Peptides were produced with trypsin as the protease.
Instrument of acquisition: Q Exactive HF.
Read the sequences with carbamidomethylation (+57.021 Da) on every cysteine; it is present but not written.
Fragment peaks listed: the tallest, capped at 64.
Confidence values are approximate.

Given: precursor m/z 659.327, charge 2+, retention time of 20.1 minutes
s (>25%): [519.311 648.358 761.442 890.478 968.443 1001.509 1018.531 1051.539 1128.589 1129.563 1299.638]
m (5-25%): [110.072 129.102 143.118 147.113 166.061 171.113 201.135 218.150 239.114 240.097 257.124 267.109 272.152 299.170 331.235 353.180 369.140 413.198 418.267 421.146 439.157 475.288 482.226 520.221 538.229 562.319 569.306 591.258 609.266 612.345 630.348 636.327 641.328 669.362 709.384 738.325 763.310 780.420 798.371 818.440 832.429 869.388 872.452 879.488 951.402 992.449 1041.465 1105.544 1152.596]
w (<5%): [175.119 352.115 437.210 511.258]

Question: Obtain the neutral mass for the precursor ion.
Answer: It is 1316.639 Da, since (m/z − 1.00728) × 2 gives that value.

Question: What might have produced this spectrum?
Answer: [Formyl]-HTGDVAFSGSAIK
Conf.: 90%
Other possibilities: none close

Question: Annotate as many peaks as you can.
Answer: y1+ 147.113; y3+ 331.235; y4+ 418.267; y5+ 475.288; y6+ 562.319; y7+ 709.384; y8+ 780.420; y9+ 879.488; y11+ 1051.539; y12+ 1152.596; b1+ 166.061; b2+ 267.109; b4+ 439.157; b5+ 538.229; b6+ 609.266; y1-H2O+ 129.102; b4-H2O+ 421.146; b5-H2O+ 520.221; b6-H2O+ 591.258; b7-H2O+ 738.325; a2+ 239.114; immonium H 110.072

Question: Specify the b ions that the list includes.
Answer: b1, b2, b4, b5 and b6.